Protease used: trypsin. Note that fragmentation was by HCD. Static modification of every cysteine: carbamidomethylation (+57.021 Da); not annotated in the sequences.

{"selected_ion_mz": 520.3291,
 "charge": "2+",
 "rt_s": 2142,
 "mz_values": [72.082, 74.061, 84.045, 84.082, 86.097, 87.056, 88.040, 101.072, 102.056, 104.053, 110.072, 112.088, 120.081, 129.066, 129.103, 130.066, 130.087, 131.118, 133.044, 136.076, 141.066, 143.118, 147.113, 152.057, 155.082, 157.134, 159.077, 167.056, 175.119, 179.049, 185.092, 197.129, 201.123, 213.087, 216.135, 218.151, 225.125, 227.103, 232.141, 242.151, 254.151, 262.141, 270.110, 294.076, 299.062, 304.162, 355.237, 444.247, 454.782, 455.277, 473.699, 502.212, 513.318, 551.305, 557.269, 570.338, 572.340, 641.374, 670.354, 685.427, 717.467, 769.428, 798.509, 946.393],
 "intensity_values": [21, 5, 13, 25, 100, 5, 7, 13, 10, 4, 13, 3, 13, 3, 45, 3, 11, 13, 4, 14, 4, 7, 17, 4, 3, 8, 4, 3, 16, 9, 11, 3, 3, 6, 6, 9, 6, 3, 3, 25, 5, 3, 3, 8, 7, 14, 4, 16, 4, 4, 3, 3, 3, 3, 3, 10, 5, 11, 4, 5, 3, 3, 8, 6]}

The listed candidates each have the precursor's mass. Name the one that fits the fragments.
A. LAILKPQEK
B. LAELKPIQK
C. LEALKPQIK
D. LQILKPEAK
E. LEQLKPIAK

Answer: D

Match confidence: near certain, 99%
Labelled peaks: 147.113 (y1 +K); 218.151 (y2 +A); 444.247 (y4 +PE); 572.340 (y5 +K); 685.427 (y6 +L); 798.509 (y7 +I); 242.151 (b2 +LQ); 355.237 (b3 +I); 129.103 (y1-H2O); 130.087 (y1-NH3); 201.123 (y2-NH3); 454.782 (y8-H2O++); 455.277 (y8-NH3++); 225.125 (b2-NH3); 84.045 (Imm-E-H2O); 84.082 (Imm-K-NH3); 86.097 (Imm-L/I); 101.072 (Imm-Q); 102.056 (Imm-E)